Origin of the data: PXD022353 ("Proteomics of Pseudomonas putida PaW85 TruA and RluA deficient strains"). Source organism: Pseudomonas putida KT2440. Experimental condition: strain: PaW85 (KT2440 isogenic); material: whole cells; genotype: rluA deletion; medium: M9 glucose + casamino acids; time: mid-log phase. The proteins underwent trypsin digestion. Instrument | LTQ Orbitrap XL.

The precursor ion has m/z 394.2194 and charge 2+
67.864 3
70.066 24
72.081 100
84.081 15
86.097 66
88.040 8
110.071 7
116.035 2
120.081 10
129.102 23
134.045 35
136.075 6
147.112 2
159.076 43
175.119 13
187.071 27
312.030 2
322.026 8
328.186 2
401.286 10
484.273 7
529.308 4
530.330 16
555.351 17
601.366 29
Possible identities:
1. DAAEILR	45%
2. DAAELLR	45%
Measured neutral mass: 786.424 Da
Peak identities, taking the likeliest candidate: 175.119 y1+ +R, 401.286 y3+ +IL, 530.330 y4+ +E, 601.366 y5+ +A, 187.071 b2+ +DA, 88.040 a1+, 159.076 a2+, 86.097 immonium L/I